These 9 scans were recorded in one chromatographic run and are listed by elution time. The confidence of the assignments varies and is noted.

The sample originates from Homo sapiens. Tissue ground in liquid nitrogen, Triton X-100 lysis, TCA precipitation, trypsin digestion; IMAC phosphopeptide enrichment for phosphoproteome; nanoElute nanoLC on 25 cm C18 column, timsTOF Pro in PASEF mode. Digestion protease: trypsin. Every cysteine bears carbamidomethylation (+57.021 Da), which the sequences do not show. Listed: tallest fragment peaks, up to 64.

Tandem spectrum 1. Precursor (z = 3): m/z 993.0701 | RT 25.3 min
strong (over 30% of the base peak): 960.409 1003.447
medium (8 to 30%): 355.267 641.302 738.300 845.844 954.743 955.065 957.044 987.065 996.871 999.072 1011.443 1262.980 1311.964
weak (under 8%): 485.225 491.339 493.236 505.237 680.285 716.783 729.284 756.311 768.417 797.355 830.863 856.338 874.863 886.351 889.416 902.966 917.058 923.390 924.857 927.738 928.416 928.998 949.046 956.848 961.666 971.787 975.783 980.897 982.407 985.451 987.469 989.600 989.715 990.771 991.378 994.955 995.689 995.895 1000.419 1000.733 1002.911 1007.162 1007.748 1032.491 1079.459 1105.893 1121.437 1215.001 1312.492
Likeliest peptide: LLKPGEEPS(ph)EY(ph)TDEEDTKDHNKQD
Estimated probability: 0.25
Lower-ranked matches: LLKPGEEPS(ph)EYT(ph)DEEDTKDHNKQD, probability 0.20; LLKPGEEPSEY(ph)T(ph)DEEDTKDHNKQD, probability 0.15
The doubt is over which residue is modified.
Assigned peaks, taking the likeliest candidate:
355.267: b3
491.339: b5-H2O
493.236: y8++
641.302: y5
960.409: prec-H3PO4+++
985.451: y8
987.065: prec-H2O+++
996.871: b16++
1105.893: y17++
1121.437: y18-H3PO4++
1262.980: y21-H3PO4++
1311.964: y21++

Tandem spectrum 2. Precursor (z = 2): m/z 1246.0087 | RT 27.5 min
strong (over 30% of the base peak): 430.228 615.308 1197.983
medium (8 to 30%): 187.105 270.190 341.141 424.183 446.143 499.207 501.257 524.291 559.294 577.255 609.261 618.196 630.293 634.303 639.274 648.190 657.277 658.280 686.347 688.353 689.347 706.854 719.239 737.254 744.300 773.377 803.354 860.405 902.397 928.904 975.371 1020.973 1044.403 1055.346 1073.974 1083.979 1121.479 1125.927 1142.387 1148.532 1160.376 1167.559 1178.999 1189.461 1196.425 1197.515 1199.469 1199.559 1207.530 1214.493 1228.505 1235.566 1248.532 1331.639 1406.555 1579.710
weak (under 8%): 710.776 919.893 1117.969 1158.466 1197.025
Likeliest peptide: TGS(ph)PSSSASACSPGGM(ox)LSSAGGAPEGK
Estimated probability: 0.40
Lower-ranked matches: T(ph)GSPSSSASACSPGGM(ox)LSSAGGAPEGK, probability 0.10; TGSPSS(ph)SASACSPGGM(ox)LSSAGGAPEGK, probability 0.10; TGSPS(ph)SSASACSPGGM(ox)LSSAGGAPEGK, probability 0.10
The doubt is over which residue is modified.
Assigned peaks, taking the likeliest candidate:
187.105: y2-NH3
430.228: y4
499.207: b6-H3PO4
501.257: y5
615.308: y7
657.277: b8-H3PO4
686.347: y8
737.254: b8-H2O
773.377: y9
860.405: y10
975.371: b11-H3PO4
1055.346: b11-H2O
1117.969: y25-H3PO4++
1142.387: b12-H2O
1158.466: y25-NH3++
1160.376: b12
1197.025: prec-H3PO4++
1331.639: y15

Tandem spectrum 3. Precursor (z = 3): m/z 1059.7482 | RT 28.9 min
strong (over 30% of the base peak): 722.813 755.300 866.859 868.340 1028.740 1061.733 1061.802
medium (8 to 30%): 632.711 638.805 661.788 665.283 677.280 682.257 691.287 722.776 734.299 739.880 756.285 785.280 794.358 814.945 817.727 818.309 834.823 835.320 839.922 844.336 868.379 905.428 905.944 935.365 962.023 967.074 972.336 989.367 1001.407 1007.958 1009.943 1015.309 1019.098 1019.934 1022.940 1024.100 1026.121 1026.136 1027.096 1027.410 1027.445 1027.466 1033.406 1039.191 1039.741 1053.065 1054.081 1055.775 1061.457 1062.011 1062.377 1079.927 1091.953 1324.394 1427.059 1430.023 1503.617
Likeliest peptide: CPAPGDTQHSEEAEPEPSQEAES(ph)GSWER
Estimated probability: 0.40
Lower-ranked matches: CPAPGDTQHSEEAEPEPSQEAESGS(ph)WER, probability 0.10; RLGCGYGYGSRSLCGYGYGCGSGS(ph)GYYY, probability 0.10; CPAPGDTQHSEEAEPEPS(ph)QEAESGSWER, probability 0.05
Assigned peaks, taking the likeliest candidate:
682.257: b13-NH3++
755.300: b14++
834.823: y14++
835.320: y14++ 13C
868.340: b16++
1027.096: prec-H3PO4+++
1033.406: b10-H2O
1054.081: prec-NH3+++
1079.927: b20-H2O++

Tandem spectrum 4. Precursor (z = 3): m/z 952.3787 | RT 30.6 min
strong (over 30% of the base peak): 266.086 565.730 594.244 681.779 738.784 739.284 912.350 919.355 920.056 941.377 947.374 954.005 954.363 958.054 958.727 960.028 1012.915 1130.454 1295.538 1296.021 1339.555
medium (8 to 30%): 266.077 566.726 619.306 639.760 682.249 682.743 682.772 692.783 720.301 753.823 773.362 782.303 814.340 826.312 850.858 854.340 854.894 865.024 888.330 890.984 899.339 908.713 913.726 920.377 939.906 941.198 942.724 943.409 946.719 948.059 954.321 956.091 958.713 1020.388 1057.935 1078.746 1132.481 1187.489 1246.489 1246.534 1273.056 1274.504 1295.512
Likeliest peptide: no peptide assigned

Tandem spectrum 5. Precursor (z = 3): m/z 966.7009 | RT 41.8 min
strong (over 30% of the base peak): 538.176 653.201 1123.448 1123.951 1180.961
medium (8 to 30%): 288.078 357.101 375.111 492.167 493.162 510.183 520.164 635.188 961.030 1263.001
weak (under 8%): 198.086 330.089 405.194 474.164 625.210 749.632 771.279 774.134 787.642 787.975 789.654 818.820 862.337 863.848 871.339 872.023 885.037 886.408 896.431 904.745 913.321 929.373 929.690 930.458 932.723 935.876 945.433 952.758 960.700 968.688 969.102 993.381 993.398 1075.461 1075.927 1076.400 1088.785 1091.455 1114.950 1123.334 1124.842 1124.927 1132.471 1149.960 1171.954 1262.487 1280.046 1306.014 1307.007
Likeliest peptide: DGDSYDPYDFSDTEEEM(ox)PQVHT(ph)PK
Estimated probability: 0.90
PTMs: oxidation on M17 and phosphorylation on T22
Intensity explained: 72%
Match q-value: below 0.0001
Assigned peaks:
288.078: b3
357.101: b4-H2O
375.111: b4
510.183: a5
520.164: b5-H2O
538.176: b5
625.210: a6
635.188: b6-H2O
653.201: b6
818.820: y13++
862.337: y14++
886.408: y7
913.321: b8
935.876: y15++
960.700: prec-H2O+++
961.030: prec-NH3+++
993.398: y16++
1091.455: y18-CH4SO++
1114.950: y18-NH3++
1123.448: y18++
1123.951: y18++ 13C
1171.954: y19-H2O++
1180.961: y19++
1262.487: y20++
1306.014: y21++

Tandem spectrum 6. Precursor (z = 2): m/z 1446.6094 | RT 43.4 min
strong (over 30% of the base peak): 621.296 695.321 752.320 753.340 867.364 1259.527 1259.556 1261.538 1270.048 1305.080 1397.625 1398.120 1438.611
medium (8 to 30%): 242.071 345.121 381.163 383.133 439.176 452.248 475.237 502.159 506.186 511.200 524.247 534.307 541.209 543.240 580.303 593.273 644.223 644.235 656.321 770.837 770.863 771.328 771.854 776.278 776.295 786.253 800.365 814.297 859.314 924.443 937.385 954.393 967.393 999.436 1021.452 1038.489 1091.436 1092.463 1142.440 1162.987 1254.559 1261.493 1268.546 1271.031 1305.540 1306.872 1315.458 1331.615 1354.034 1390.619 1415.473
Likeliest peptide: S(ph)VSPVQDLDDDTPPSPAHSDMPYDAR
Estimated probability: 0.65
Lower-ranked matches: SVS(ph)PVQDLDDDTPPSPAHSDMPYDAR, probability 0.25
The doubt is over which residue is modified.
Assigned peaks, taking the likeliest candidate:
452.248: b5-H3PO4
524.247: y4
580.303: b6-H3PO4
621.296: y5
695.321: b7-H3PO4
752.320: y6
770.837: y14++
776.278: b7-NH3
867.364: y7
937.385: y8-NH3
954.393: y8
1038.489: b10-H3PO4
1091.436: y9
1162.987: y21-H2O++
1254.559: b12-H3PO4
1259.556: y11
1261.538: y23-NH3++
1270.048: y23++
1305.080: y24-NH3++
1397.625: prec-H3PO4++
1398.120: prec-H3PO4++ 13C

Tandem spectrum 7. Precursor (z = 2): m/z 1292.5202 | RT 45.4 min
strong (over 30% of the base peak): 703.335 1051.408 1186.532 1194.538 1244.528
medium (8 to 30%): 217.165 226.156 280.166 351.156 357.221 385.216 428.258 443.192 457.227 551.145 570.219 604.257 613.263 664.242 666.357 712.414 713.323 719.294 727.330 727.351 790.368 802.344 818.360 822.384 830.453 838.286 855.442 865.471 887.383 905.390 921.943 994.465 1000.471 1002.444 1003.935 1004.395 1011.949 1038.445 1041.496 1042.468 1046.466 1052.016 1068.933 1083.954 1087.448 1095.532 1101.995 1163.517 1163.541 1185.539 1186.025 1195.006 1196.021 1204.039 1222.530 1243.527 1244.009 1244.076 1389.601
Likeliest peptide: KANAPEMLS(ph)DGEYIS(ph)DVEEGNR
Estimated probability: 0.85
PTMs: phosphorylation on S9 and phosphorylation on S15
Intensity explained: 22%
Assigned peaks:
357.221: a4
385.216: b4
604.257: y5
703.335: y6
818.360: y7
855.442: b8
887.383: y8-H3PO4
1000.471: y9-H3PO4
1051.408: y18-H3PO4++
1163.541: y10-H3PO4
1243.527: prec-H3PO4++

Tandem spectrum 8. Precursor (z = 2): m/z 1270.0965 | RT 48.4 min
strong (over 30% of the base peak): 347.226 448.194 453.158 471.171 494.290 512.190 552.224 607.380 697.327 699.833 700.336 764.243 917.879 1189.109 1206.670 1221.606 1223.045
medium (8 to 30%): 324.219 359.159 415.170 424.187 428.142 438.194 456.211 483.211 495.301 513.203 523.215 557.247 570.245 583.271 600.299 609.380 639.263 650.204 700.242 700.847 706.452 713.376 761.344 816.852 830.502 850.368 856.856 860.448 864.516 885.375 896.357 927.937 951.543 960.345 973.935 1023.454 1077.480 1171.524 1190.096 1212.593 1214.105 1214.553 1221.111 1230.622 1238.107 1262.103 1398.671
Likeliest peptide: S(ph)M(ox)AHSPGPVSQASPGTSSAVLFLSK
Estimated probability: 0.80
Lower-ranked matches: SM(ox)AHS(ph)PGPVSQASPGTSSAVLFLSK, probability 0.10
The doubt is over which residue is modified.
Assigned peaks, taking the likeliest candidate:
347.226: y3
494.290: y4
512.190: b5-H3PO4
607.380: y5
700.242: b7-CH4SO
706.452: y6
764.243: b7
864.516: y8
951.543: y9
1023.454: b21++
1077.480: b11-H3PO4
1206.670: y12
1221.111: prec-H3PO4++
1221.606: prec-H3PO4++ 13C

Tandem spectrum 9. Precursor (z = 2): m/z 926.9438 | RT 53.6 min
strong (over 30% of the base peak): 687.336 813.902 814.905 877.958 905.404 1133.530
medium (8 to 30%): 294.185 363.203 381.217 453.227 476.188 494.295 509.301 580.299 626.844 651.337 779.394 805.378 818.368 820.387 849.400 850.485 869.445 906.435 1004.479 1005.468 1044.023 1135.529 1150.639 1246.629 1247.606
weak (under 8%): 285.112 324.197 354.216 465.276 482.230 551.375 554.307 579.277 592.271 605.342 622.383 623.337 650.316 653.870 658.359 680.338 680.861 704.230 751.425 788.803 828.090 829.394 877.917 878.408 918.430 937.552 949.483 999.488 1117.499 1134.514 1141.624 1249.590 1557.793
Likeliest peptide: KS(ph)PTLLEVSMPHFMR
Estimated probability: 0.99
PTMs: phosphorylation on S2
Intensity explained: 52%
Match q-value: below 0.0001
Assigned peaks:
453.227: y3
476.188: b4-H2O
509.301: b5-H3PO4
622.383: b6-H3PO4
680.338: y11++
687.336: y5
751.425: b7-H3PO4
779.394: y13++
813.902: y14-H3PO4++
818.368: y6
849.400: b7
850.485: b8-H3PO4
877.958: prec-H3PO4++
905.404: y7
918.430: prec-NH3++
937.552: b9-H3PO4
1004.479: y8
1133.530: y9
1246.629: y10
1557.793: y13